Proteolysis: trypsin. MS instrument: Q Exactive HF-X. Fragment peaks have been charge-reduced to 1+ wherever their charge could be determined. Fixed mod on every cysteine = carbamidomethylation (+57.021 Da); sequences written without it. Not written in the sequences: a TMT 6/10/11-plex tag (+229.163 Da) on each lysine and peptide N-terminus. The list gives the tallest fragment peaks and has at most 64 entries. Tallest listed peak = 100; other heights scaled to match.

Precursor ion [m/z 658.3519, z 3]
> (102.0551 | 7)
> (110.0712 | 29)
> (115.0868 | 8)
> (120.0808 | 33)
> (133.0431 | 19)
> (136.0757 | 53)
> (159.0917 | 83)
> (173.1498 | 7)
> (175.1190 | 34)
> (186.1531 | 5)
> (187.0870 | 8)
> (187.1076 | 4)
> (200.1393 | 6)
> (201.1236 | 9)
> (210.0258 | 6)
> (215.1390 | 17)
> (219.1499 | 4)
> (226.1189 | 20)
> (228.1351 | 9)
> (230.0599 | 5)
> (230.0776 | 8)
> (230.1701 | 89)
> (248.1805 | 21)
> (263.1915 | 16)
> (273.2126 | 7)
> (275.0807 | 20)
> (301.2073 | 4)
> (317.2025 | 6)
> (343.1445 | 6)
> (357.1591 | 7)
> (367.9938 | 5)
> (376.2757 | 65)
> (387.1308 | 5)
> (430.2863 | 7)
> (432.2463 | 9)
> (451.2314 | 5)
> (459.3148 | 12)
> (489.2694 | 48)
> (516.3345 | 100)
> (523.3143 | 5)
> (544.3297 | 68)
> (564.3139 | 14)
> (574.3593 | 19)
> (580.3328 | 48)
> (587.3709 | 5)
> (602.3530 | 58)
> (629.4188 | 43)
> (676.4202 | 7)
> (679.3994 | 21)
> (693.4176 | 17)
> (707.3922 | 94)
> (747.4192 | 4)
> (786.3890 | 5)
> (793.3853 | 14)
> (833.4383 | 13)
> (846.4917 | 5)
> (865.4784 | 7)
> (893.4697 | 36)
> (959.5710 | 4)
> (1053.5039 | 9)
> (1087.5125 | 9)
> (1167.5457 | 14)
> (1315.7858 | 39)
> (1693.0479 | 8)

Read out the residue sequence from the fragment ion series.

A precursor at m/z 658.3519 with charge 3+ means a neutral mass of 1972.034 Da.

y series, C-terminal residue first, counted from water plus a proton (19.018):
y1 376.2757: +357.2579 = K(+229.16)
y2 523.3143: +147.0386 = M(+15.99)
y3 580.3328: +57.0185 = G
y4 693.4176: +113.0848 = L/I
MH+ minus the last y ion: 1279.62 = an unread stretch

b-ion series, N-terminus onward, starting at 1.007 (a proton):
b1 317.2025: +316.1952 = S with the terminal +229.16
b2 430.2863: +113.0838 = L/I
b3 544.3297: +114.0434 = N
b4 707.3922: +163.0625 = Y
b5 893.4697: +186.0775 = W
b6 1053.5039: +160.0342 = C(+57.02)
b7 1167.5457: +114.0418 = N

From b 1167.5457, y 693.4176 and the neutral mass: 113.09 = L/I

The matching sequence is SLNYWCNLLGM(ox)K, which has a calculated mass of 1972.032 Da. Note that the steps do not separate L from I.

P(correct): 99%
Explained peaks: 376.2757 is y1, 523.3143 is y2, 580.3328 is y3, 693.4176 is y4, 317.2025 is b1, 430.2863 is b2, 544.3297 is b3, 707.3922 is b4, 893.4697 is b5, 1053.5039 is b6, 1167.5457 is b7, 459.3148 is y2-CH4SO, 629.4188 is y4-CH4SO, 516.3345 is a3, 679.3994 is a4, 865.4784 is a5, 200.1393 is int LN-CO, 228.1351 is int LN, 275.0807 is int CN, 133.0431 is Imm-C(cam), 136.0757 is Imm-Y, 159.0917 is Imm-W, 230.1701 is tag ion